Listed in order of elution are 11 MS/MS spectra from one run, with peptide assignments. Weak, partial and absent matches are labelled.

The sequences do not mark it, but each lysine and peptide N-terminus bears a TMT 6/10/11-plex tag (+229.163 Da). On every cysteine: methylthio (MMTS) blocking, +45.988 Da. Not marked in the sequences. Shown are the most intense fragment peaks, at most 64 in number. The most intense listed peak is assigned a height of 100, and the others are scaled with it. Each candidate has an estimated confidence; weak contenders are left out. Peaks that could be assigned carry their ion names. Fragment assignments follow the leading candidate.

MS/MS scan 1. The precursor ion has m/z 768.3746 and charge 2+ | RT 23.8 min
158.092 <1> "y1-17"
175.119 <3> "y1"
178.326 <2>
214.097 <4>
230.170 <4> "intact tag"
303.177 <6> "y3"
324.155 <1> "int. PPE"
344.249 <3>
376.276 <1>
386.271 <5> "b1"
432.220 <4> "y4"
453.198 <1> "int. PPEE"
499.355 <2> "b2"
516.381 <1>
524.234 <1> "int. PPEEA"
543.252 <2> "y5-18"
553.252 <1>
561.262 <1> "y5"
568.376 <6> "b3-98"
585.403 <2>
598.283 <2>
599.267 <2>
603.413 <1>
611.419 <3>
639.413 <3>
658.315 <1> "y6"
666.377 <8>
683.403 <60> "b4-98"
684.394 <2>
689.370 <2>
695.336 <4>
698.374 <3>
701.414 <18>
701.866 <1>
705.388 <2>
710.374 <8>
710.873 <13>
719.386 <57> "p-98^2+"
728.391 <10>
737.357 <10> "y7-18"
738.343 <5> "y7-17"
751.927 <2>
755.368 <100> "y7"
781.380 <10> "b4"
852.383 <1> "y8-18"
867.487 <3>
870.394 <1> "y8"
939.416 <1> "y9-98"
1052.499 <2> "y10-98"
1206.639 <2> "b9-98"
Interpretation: RLS[Phospho]DPPEEAGR (0.99)
Source protein: COX assembly mitochondrial protein 2 homolog (Cmc2, Q8K199)

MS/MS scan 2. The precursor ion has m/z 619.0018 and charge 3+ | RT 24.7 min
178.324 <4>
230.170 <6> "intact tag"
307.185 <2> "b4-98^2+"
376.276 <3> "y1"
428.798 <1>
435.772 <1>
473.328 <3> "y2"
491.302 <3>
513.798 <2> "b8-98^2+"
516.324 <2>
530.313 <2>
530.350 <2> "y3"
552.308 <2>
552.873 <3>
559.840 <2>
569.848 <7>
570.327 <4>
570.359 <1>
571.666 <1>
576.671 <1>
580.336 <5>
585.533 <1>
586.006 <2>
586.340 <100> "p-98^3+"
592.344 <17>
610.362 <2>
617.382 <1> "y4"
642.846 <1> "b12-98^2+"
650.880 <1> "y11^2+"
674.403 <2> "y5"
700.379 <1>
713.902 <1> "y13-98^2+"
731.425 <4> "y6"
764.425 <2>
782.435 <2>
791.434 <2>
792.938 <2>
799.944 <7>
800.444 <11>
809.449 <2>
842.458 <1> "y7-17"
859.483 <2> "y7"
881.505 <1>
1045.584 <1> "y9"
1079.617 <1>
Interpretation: TGS[Phospho]RVSVQGGSGPK (0.90); T[Phospho]GSRVSVQGGSGPK (0.05)
Localization is not certain.
Source protein: Diacylglycerol O-acyltransferase 1 (Dgat1, Q9Z2A7)

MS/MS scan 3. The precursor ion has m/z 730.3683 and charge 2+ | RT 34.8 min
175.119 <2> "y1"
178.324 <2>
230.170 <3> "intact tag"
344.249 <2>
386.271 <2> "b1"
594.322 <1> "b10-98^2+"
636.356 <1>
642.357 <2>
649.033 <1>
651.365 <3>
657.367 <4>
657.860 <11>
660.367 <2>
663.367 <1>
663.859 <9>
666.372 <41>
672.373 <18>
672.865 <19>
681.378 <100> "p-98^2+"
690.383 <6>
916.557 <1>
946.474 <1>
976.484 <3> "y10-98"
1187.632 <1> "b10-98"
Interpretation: RGGPISFSSS[Phospho]R (0.15); RGGPIS[Phospho]FSSSR (0.15); RGGPISFS[Phospho]SSR (0.15); RGGPISFSS[Phospho]SR (0.10)
Localization is not certain.

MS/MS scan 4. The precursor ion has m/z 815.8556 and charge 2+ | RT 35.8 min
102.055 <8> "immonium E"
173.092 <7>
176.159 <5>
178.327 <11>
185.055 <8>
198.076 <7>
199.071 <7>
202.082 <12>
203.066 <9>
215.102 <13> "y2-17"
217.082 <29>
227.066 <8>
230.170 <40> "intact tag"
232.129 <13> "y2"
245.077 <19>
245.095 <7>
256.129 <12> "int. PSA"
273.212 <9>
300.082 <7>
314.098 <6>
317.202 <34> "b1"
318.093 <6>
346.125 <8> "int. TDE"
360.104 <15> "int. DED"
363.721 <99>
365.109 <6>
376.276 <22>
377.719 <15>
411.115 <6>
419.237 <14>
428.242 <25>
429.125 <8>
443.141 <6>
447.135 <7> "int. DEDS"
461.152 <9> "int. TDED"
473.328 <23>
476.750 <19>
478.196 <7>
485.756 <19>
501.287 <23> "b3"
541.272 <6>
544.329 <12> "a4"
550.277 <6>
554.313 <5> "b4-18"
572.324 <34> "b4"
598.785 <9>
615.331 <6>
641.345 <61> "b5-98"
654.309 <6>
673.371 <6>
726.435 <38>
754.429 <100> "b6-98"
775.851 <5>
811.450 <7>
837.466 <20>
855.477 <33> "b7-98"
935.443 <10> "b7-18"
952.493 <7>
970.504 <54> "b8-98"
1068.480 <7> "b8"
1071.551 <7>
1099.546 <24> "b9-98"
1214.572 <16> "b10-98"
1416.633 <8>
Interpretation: SPSAS[Phospho]ITDEDSNV (0.99)
Source protein: Liprin-beta-1 (Ppfibp1, Q8C8U0)

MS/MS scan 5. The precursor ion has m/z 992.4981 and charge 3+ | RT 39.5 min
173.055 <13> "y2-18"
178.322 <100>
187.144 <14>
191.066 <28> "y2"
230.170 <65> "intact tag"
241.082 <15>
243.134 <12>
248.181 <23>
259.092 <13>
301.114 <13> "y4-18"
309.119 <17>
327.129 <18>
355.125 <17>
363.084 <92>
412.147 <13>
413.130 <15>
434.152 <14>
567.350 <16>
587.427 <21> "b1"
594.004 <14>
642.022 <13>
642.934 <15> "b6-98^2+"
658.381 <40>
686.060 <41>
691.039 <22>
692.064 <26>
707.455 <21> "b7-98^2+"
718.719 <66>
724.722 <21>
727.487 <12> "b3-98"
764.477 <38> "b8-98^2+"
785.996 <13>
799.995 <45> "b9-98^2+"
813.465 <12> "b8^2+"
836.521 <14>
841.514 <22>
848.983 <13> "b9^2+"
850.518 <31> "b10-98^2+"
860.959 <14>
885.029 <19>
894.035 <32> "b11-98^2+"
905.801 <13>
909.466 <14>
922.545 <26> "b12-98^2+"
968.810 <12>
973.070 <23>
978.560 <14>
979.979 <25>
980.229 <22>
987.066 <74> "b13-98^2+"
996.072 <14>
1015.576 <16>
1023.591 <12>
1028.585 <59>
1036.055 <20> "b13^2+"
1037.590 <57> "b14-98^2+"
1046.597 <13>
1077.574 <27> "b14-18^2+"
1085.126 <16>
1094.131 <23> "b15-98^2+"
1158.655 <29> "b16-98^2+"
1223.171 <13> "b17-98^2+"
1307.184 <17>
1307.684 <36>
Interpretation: KAS[Phospho]KTVENATSGETLEENGAGD (0.75); KASKT[Phospho]VENATSGETLEENGAGD (0.20)
Localization is not certain.
Source protein: Proliferation-associated protein 2G4 (Pa2g4, P50580)

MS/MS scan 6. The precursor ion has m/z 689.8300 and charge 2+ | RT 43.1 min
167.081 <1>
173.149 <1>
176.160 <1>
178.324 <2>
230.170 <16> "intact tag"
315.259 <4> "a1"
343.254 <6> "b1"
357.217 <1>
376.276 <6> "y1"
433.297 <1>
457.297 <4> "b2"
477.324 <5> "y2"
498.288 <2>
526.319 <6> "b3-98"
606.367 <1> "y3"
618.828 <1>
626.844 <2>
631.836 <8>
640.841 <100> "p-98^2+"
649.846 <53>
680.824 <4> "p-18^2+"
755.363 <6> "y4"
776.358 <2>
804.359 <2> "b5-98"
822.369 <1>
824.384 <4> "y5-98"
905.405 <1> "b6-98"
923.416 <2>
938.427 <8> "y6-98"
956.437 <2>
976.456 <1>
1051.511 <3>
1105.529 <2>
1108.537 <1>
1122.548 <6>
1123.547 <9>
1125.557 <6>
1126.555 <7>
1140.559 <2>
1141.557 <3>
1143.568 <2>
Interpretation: LNS[Phospho]CETK (0.99)
Source protein: Calmodulin-regulated spectrin-associated protein 1 (Camsap1, A2AHC3)

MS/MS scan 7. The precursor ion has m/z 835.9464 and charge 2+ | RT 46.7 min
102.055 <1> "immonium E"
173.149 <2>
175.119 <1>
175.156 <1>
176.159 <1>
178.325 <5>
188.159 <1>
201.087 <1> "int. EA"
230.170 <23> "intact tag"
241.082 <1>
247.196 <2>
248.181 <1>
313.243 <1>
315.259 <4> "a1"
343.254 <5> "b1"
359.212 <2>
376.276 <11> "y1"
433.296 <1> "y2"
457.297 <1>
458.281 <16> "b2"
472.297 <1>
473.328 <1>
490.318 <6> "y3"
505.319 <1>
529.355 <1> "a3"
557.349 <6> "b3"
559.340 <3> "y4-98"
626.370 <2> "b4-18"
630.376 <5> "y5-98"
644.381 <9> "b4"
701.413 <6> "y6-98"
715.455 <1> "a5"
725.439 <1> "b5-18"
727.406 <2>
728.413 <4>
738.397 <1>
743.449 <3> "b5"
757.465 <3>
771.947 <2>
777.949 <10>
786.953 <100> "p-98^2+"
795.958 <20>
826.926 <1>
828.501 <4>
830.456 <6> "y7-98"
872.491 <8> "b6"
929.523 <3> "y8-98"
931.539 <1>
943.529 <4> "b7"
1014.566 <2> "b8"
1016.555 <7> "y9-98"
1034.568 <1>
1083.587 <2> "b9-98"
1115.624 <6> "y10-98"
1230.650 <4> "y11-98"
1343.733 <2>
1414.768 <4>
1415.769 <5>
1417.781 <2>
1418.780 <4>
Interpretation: IDVSVEAAS[Phospho]GGK (0.99)
Source protein: Dihydrolipoyl dehydrogenase, mitochondrial (Dld, O08749)

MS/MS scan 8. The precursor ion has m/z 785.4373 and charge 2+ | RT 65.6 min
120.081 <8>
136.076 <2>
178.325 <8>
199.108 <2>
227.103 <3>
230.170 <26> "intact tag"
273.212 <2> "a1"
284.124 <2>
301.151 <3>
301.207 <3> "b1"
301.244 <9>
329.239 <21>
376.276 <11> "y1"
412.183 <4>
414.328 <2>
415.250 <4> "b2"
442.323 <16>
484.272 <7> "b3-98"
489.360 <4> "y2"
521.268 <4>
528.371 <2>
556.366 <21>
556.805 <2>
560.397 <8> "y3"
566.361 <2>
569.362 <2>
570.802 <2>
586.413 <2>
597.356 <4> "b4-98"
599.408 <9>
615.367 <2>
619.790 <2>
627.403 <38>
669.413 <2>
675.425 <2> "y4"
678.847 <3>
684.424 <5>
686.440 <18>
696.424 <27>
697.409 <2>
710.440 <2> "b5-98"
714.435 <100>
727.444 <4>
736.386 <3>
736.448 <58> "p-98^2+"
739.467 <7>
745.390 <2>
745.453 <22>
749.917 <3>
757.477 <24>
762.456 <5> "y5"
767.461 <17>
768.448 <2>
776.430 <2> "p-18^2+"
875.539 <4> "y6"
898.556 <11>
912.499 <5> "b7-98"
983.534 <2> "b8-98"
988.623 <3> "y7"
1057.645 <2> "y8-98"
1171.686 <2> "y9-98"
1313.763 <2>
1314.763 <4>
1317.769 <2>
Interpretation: ANS[Phospho]IISDALK (0.99)
Source protein: cDNA sequence BC023105 (BC023105, Q8R5A7)

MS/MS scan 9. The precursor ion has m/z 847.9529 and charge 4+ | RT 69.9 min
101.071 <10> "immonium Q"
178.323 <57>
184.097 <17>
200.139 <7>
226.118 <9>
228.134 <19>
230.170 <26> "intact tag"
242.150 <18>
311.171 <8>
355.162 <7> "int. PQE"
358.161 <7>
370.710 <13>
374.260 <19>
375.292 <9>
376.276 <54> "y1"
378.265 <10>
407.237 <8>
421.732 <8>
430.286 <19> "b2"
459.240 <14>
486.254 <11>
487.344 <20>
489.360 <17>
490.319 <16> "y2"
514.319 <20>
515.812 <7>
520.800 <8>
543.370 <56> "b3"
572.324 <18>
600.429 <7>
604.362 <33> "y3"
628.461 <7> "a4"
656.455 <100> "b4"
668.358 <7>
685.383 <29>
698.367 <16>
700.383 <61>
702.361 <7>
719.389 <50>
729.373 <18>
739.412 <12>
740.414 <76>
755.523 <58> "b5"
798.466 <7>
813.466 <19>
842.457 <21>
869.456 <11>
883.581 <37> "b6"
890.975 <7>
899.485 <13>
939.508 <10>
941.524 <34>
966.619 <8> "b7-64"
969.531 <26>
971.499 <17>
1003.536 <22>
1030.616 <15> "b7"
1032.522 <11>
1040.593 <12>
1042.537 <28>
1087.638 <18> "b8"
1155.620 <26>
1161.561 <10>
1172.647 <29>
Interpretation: SLLIVQM[Oxidation]GPQEENLMIQSIGNIMNNK (0.90)
Source protein: Ryanodine receptor 1 (Ryr1, E9PZQ0)

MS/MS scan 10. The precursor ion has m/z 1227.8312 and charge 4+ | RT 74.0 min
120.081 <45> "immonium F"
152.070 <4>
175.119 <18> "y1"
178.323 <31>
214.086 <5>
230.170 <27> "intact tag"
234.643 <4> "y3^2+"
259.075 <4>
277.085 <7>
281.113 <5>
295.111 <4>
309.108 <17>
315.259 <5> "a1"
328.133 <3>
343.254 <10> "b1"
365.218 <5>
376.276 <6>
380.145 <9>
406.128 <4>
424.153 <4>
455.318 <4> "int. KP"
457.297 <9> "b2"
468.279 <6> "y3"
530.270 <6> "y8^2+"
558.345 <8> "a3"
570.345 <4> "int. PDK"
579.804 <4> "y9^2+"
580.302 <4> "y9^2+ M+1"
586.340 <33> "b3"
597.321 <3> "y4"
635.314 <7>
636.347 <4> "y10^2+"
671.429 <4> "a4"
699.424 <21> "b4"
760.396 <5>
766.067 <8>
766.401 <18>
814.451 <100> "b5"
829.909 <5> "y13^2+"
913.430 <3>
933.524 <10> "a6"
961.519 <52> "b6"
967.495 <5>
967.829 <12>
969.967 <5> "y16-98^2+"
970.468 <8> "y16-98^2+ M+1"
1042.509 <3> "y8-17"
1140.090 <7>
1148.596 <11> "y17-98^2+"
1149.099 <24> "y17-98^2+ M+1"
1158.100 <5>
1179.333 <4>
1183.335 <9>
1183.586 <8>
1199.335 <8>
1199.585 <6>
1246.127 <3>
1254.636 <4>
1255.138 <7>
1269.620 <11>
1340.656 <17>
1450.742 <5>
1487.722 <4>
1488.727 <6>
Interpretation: LNEIDFYEAFMEEPMTIPDKPNS[Phospho]EEEIVSFVEEHRR (0.90)
Source protein: Calsequestrin-1 (Casq1, O09165)

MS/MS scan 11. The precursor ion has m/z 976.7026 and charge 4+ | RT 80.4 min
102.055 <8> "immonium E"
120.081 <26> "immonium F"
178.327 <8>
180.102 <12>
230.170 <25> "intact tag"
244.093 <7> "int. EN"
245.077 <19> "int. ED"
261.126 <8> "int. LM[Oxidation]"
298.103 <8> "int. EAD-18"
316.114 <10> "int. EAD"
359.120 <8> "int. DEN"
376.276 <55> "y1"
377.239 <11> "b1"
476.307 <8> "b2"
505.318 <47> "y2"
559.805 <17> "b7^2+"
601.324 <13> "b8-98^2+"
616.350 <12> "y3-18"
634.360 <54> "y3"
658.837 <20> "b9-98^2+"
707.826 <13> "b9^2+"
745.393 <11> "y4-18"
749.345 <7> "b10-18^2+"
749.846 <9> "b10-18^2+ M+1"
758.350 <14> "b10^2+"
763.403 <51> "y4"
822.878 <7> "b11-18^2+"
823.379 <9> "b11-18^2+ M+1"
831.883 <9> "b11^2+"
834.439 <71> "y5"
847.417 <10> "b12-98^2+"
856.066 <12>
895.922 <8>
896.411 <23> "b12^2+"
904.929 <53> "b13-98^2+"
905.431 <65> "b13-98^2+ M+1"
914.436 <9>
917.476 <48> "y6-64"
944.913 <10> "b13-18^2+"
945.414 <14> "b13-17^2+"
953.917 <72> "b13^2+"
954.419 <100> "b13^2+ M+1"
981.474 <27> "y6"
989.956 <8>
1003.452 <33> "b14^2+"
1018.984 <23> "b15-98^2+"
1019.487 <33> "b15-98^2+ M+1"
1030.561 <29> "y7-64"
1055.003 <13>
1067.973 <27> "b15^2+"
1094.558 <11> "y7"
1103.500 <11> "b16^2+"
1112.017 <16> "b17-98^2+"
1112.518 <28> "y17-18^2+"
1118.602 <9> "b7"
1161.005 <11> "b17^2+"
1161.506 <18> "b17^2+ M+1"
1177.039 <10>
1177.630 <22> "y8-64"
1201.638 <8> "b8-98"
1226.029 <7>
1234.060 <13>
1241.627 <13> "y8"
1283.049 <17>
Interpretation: FVLEREDT[Phospho]DTFEDVEADENVFLM[Oxidation]AEEEK (0.99)
Source protein: RIKEN cDNA 2310002L09 gene (2310002L09Rik, Q9D7L5)

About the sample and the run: Derived from Mus musculus. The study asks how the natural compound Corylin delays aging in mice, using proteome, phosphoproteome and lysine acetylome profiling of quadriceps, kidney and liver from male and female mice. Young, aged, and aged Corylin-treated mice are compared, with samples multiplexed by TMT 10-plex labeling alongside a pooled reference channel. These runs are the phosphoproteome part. Sample conditions: strain: C57BL/6J; material: quadriceps muscle; extract: TiO2 phosphopeptide enrichment (acetyl-lysine flow-through); sex: male; mixed groups: young, aged, aged + Corylin, pooled reference. The proteins were cleaved with trypsin. MS used: Orbitrap Fusion Lumos.